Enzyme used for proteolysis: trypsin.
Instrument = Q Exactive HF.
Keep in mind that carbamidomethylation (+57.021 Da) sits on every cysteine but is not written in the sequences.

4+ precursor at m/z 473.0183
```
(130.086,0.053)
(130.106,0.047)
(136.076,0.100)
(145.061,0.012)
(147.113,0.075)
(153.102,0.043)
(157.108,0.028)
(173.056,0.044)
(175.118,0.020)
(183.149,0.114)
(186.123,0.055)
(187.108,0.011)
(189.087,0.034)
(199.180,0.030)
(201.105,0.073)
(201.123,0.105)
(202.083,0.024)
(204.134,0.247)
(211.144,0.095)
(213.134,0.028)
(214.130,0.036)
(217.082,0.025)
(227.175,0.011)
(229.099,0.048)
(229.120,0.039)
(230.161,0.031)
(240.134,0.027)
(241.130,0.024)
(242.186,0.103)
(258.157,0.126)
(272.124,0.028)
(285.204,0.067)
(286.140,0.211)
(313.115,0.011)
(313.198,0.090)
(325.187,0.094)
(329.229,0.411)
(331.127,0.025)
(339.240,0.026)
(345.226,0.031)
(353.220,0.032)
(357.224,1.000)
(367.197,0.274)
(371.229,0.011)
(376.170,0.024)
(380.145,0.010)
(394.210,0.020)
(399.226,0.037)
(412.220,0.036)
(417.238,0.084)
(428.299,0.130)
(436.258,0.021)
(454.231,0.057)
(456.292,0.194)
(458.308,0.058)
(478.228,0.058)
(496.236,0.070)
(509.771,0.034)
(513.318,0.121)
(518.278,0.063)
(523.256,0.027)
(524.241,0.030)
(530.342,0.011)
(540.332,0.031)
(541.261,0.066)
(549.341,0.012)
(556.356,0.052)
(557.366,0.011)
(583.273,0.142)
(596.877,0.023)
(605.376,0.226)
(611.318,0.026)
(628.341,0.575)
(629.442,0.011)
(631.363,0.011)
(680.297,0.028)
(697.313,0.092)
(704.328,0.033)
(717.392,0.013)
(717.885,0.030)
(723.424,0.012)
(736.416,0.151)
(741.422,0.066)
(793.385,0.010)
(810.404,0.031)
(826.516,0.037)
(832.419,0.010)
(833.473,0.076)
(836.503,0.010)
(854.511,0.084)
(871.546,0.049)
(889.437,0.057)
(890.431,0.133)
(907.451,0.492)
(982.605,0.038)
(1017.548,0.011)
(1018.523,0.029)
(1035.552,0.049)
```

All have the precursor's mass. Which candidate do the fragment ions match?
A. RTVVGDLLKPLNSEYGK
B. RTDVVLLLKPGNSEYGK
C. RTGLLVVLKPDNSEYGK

A. b and y ions matched to peaks: 23 for A, 9 for B and 9 for C.

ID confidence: almost certain
Matched peaks: 130.09 = y1-NH3; 136.08 = Y immonium; 145.06 = internal GD-CO; 147.11 = y1; 173.06 = internal GD; 183.15 = internal PL-CO; 186.12 = y2-H2O; 187.11 = y2-NH3; 189.09 = internal SE-CO; 199.18 = internal LL-CO; 201.12 = internal TV; 202.08 = internal NS; 204.13 = y2; 211.14 = internal PL; 217.08 = internal SE; 227.18 = internal LL; 229.12 = internal DL; 230.16 = a2; 241.13 = b2-NH3; 242.19 = internal LK; 258.16 = b2; 272.12 = internal VGD; 286.14 = internal GDL; 313.12 = internal NSE-H2O; 325.19 = internal PLN; 329.23 = a3; 331.13 = internal NSE; 339.24 = internal LKP; 357.22 = b3; 367.20 = y3; 380.15 = internal SEY; 399.23 = internal GDLL; 412.22 = internal PLNS; 428.30 = a4; 454.23 = y8^2; 456.29 = b4; 478.23 = y4-H2O; 496.24 = y4; 509.77 = y9-NH3^2; 513.32 = b5; 518.28 = y9^2; 540.33 = b10^2; 541.26 = internal PLNSE; 583.27 = y5; 596.88 = b11^2; 611.32 = b6-NH3; 628.34 = b6; 631.36 = y11^2; 680.30 = y6-NH3; 697.31 = y6; 704.33 = internal PLNSEY; 717.39 = y13^2; 723.42 = b7-H2O; 741.42 = b7; 810.40 = y7; 826.52 = a8; 836.50 = b8-H2O; 854.51 = b8; 889.44 = y8-H2O; 890.43 = y8-NH3; 907.45 = y8; 982.61 = b9; 1017.55 = y9-H2O; 1018.52 = y9-NH3; 1035.55 = y9